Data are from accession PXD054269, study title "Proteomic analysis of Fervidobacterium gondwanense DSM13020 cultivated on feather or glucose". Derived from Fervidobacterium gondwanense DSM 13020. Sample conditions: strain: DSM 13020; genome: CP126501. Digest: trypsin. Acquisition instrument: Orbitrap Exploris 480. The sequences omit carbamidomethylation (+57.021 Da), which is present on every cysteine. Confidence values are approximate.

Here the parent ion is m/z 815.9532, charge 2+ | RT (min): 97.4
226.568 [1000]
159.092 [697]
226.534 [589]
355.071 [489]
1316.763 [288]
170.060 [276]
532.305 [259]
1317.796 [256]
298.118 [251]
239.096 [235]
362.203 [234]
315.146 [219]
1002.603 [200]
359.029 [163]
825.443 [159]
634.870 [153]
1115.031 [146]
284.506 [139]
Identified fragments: 159.092 imm W, 298.118 b2-NH3, 315.146 b2, 362.203 y3, 532.305 y5, 1002.603 y9, 1316.763 y13
Potential peptides:
#1 WQTGGVLMLIGITNK | good
Formula: C74H123N19O20S
Theoretical neutral mass: 1629.8912 Da
Share of listed intensity explained: 37%
Cleavages seen: 4 of 14
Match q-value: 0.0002
Protein match: Peptide/nickel transport system substrate-binding protein (SAMN02745226_00400, A0A1M7S0J8)
Location: 545-559
Neutral mass: 1629.892 Da